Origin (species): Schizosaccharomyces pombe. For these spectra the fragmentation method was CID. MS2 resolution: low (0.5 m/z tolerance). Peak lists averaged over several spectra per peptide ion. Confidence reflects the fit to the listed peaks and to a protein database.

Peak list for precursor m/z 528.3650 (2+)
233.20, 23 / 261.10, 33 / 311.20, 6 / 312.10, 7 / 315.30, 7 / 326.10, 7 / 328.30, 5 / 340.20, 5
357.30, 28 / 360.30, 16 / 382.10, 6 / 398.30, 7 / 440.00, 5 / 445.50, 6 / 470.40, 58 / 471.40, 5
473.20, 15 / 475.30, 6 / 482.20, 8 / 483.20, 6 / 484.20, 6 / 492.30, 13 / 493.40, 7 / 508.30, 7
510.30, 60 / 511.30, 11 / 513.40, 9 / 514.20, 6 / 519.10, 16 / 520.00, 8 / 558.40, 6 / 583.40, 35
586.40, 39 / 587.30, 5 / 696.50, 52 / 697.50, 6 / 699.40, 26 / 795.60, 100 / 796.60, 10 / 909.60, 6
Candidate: FLVLLLPLK, probability 99%
PTMs: none
Formula: C55H94N10O10
Share of listed intensity explained: 70%
Cleavages seen: 6 of 8
Peak annotations:
| m/z | ion |
|---|---|
| 357.30 | y3 |
| 470.40 | y4 |
| 583.40 | y5 |
| 696.50 | y6 |
| 795.60 | y7 |
| 398.30 | y7++ |
| 261.10 | b2 |
| 360.30 | b3 |
| 473.20 | b4 |
| 586.40 | b5 |
| 699.40 | b6 |
| 909.60 | b8 |
| 340.20 | y3-NH3 |
| 233.20 | a2 |
| 558.40 | a5 |
| 519.10 | prec-H2O++ |
| 471.40 | y4 13C |
| 587.30 | b5 13C |
| 697.50 | y6 13C |